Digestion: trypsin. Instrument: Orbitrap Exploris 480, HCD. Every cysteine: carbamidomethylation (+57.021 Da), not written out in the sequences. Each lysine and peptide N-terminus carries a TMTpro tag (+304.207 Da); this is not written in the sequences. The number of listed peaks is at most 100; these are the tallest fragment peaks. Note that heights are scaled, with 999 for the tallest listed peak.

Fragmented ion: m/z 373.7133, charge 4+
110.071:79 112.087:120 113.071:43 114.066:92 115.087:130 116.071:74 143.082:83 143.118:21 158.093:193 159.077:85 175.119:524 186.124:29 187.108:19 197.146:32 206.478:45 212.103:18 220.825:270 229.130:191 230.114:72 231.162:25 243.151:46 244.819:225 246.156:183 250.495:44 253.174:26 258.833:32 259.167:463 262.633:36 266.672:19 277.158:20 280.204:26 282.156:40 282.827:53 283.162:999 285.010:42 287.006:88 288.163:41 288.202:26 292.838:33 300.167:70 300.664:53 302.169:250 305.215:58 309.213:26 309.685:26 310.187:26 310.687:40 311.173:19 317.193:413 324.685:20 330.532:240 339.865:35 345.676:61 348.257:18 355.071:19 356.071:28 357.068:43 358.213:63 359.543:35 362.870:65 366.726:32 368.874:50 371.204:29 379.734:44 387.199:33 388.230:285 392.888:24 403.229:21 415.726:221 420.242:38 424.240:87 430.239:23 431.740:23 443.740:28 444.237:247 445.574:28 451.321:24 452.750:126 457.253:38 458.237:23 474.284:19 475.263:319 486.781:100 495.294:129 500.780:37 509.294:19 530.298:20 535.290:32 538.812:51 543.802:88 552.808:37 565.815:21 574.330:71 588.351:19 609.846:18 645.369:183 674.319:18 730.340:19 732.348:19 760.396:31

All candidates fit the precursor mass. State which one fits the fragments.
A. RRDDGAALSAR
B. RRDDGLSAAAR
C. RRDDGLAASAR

Pick B, RRDDGLSAAAR. How many b and y ions match? 14 for A, 21 for B and 17 for C.

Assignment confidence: 99%
Ions assigned:
m/z 112.087: Imm-R-NH3
m/z 115.087: int(AA-CO)
m/z 143.082: int(AA)
m/z 158.093: y1-NH3
m/z 159.077: int(SA)
m/z 175.119: y1
m/z 206.478: b2+++
m/z 212.103: int(SAA-H2O)
m/z 229.130: y2-NH3
m/z 230.114: int(SAA)
m/z 231.162: b1++
m/z 244.819: b3+++
m/z 246.156: y2
m/z 283.162: b4+++
m/z 300.167: y3-NH3
m/z 302.169: b5+++
m/z 305.215: cleaved tag
m/z 309.213: b2++
m/z 317.193: y3
m/z 339.865: b6+++
m/z 358.213: b3-NH3++
m/z 366.726: b3++
m/z 368.874: b7+++
m/z 371.204: y4-NH3
m/z 388.230: y4
m/z 415.726: b4-NH3++
m/z 424.240: b4++
m/z 444.237: b5-NH3++
m/z 452.750: b5++
m/z 457.253: y5-H2O
m/z 458.237: y5-NH3
m/z 475.263: y5
m/z 500.780: b6-NH3++
m/z 509.294: b6++
m/z 543.802: b7-H2O++
m/z 552.808: b7++
m/z 588.351: y6
m/z 645.369: y7
m/z 760.396: y8